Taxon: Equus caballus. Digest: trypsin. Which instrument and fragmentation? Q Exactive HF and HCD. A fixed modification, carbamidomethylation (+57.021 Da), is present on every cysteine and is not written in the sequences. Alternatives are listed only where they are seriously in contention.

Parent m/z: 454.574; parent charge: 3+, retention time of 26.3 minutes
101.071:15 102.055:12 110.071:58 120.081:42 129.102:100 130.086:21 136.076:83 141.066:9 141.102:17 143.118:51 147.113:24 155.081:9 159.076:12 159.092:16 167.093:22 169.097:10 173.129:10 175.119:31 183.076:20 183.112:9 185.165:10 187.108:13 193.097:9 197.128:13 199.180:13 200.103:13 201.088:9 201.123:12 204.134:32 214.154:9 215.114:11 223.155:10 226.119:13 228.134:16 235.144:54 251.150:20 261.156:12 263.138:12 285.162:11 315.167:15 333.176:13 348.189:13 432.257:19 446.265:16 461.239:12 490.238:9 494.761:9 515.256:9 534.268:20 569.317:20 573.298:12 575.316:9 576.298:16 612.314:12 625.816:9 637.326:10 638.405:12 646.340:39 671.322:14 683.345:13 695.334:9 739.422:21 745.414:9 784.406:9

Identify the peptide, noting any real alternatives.
AQQLHLHWSNK [confident, 99%]

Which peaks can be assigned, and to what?
101.071: immonium Q
110.071: immonium H
129.102: y1-H2O
130.086: y1-NH3
147.113: y1
159.092: immonium W
183.076: b2-NH3
200.103: b2
261.156: y2
348.189: y3
461.239: y7++
534.268: y4
573.298: y9-NH3++
637.326: y10-NH3++
671.322: y5
784.406: y6